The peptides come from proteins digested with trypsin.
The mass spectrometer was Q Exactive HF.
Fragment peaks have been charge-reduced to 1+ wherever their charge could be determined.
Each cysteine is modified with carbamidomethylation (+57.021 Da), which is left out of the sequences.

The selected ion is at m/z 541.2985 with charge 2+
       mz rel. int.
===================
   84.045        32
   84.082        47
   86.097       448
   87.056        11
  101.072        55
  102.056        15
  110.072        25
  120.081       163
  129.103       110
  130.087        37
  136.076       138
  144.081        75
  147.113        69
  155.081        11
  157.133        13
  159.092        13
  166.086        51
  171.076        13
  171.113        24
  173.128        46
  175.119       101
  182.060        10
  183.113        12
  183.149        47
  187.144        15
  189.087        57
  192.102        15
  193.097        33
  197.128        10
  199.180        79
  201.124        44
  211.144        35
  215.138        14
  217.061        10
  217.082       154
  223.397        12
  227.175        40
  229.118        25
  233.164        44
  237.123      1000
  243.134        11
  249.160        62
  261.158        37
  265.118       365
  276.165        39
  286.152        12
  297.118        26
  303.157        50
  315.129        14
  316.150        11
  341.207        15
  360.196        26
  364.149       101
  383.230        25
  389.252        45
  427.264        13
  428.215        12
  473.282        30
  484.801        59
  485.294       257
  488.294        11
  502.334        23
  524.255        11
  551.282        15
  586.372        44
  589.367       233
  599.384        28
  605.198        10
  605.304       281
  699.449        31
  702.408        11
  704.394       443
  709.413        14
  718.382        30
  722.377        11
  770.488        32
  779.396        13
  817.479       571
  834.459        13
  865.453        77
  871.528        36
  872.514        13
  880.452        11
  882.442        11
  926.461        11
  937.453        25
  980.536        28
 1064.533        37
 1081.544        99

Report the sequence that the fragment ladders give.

The precursor at m/z 541.2985, charge 2+, has a neutral mass of 1080.582 Da.

y series from the C-terminal end, starting value H2O + H+ (19.018):
y1 175.119: +156.101 = R
y2 276.165: +101.046 = T
y3 389.252: +113.087 = L/I
y4 502.334: +113.082 = L/I
y5 589.367: +87.033 = S
y6 704.394: +115.027 = D
y7 817.479: +113.085 = L/I
y8 980.536: +163.057 = Y
From the final y ion to the whole peptide (MH+): 101.05 = T

The match is TYIDSLITR (calculated mass 1080.582 Da). The steps do not tell L from I, so the letters chosen there are not shown by the ladders.

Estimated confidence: confident, 99%
Annotated peaks: 86.097: immonium L/I | 136.076: immonium Y | 173.128: int(SL-CO) | 175.119: y1 | 183.113: int(SL-H2O) | 187.144: int(IT-CO) | 197.128: int(IT-H2O) | 199.180: int(LI-CO) | 201.124: int(SL) | 215.138: int(IT) | 227.175: int(LI) | 229.118: int(ID) | 237.123: a2 | 265.118: b2 | 276.165: y2 | 316.150: int(IDS) | 360.196: b3-H2O | 389.252: y3 | 502.334: y4 | 589.367: y5 | 704.394: y6 | 817.479: y7 | 980.536: y8